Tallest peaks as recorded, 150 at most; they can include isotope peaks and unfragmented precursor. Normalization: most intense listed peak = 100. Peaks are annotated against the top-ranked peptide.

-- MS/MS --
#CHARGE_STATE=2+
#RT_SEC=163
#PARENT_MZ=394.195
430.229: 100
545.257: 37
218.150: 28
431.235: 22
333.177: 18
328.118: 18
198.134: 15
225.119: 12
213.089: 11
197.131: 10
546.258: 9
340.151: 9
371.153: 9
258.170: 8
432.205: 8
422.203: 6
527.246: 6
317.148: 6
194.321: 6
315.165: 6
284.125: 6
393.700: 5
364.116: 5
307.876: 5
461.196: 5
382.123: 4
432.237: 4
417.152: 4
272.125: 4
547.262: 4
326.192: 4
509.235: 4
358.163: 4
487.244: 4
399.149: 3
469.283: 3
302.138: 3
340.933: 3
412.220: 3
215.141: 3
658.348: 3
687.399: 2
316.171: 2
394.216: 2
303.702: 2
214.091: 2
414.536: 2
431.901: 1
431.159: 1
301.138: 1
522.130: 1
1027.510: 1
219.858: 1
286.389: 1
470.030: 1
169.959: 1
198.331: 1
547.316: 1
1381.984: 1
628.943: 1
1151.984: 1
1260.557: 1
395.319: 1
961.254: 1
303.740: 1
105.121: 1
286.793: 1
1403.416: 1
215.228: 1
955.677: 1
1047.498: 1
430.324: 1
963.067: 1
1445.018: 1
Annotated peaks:
218.150  y2
333.177  y3
430.229  y4
545.257  y5
658.348  y6
358.163  b3
315.165  y3-H2O
412.220  y4-H2O
527.246  y5-H2O
225.119  b2-H2O
340.151  b3-H2O
215.141  a2
213.089  internal-DP
284.125  internal-PDA
399.149  internal-DPDA
214.091  internal-DP isotope
316.171  y3-H2O isotope
431.235  y4 isotope
432.237  y4 2nd isotope
546.258  y5 isotope
547.262  y5 2nd isotope
Sequence: ELDPDAK
Match probability: 99%
Modifications: none; Calculated monoisotopic mass: 786.3759 Da; Organism: Acetivibrio thermocellus; Neutral mass: 786.375 Da; Residues whose order the peaks leave open: A6-K7

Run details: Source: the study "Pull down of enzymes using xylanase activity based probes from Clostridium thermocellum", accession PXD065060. The sample under study is from Acetivibrio thermocellus DSM 2360. Recorded for this sample: strain: DSM 2360; material: secretome; medium: MTC medium with cellobiose. The sample was digested using trypsin. Acquisition was done on timsTOF HT.